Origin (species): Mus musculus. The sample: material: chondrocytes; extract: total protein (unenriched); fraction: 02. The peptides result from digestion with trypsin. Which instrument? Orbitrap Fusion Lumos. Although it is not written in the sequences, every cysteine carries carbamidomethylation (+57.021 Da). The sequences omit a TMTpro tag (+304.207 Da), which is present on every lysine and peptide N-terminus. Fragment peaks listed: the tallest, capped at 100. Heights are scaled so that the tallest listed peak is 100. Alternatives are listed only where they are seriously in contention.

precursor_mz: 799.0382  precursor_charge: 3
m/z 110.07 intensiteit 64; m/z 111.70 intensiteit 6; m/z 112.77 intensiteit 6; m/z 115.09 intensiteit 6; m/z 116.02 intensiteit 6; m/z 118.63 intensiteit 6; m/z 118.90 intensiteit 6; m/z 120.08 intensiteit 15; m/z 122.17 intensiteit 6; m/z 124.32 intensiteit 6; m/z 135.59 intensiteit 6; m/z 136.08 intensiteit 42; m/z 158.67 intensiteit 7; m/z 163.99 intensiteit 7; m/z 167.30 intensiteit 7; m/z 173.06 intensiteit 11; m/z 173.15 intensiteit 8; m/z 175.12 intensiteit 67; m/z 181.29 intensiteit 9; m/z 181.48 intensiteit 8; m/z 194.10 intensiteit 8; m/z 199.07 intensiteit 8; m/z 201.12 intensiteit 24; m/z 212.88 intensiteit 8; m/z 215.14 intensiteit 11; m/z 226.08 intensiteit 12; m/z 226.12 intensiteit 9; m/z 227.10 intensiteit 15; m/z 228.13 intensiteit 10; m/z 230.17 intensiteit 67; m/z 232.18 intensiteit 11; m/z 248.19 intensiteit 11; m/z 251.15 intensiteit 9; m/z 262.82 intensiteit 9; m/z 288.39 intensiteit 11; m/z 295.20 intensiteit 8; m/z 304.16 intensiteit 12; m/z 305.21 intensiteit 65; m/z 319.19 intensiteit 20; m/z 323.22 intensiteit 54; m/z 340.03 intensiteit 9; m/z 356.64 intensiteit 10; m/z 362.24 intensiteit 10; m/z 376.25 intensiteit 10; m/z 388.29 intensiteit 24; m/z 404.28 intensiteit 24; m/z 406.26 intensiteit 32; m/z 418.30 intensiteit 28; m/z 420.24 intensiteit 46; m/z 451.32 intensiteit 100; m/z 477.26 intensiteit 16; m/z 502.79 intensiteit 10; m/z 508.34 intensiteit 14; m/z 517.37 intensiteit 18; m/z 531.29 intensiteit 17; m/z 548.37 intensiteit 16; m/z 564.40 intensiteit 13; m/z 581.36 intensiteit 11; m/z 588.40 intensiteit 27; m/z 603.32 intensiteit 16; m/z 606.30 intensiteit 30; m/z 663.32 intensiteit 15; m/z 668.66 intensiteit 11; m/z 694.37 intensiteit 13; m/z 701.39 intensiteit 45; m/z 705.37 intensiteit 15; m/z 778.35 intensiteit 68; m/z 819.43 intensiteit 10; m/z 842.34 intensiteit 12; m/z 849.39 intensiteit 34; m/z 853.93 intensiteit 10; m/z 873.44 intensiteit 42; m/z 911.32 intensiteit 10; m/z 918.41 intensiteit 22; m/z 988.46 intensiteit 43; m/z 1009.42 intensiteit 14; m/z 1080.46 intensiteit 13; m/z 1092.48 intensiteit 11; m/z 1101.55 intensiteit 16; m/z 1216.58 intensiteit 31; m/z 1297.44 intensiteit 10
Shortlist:
1) N[Deamidated]GEGDACAVDIDGDGILNER 0.99
Modifications: deamidation on N1 | Formula: C90[13C]7H156N26[15N]2O40S | Calculated mass: 2394.0930 Da | Precursor error: -0.1 ppm | Backbone bonds with an ion: 16 of 19 | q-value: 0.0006 | Protein match: Thrombospondin-1 (Thbs1, P35441) | Neutral mass: 2394.093 Da | Order not shown by the fragments: G13-D14, G15-I16, L17-N18
Annotation:
y1	175.12
y2	304.16
y4	531.29
y6	701.39
y8	873.44
y9	988.46
y10	1101.55
y11	1216.58
b1	420.24
b2	477.26
b3	606.30
b4	663.32
b5	778.35
b6	849.39
b7	1009.42
b8	1080.46
whole tag	305.21